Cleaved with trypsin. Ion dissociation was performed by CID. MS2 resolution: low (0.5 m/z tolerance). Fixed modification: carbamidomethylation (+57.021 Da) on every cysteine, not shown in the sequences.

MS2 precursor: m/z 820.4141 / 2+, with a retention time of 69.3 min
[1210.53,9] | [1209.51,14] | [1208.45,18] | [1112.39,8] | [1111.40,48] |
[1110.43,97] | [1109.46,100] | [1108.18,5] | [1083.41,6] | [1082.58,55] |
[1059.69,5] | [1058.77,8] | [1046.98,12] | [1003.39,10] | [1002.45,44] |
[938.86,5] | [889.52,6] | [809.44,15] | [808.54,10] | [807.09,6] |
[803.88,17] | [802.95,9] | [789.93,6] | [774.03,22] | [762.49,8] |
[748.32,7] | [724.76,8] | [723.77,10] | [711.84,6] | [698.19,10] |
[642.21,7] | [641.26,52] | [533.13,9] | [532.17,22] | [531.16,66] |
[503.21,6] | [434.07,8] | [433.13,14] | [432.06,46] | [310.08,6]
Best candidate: NMWVPEYPTLVYK, probable, 90%
PTMs: none | Molecular formula: C79H114N16O20S | Calculated monoisotopic mass: 1638.8116 Da | Bonds covered: 4 of 12 | Order not shown by the fragments: N1-M2, P5-V11, Y12-K13
Annotation: y2 310.08; b3 432.06; b3 13C 433.13; a4 503.21; b4 531.16; b4 13C 532.17; y11^2 698.19; y9 1109.46; y10 1208.45; y10 13C 1209.51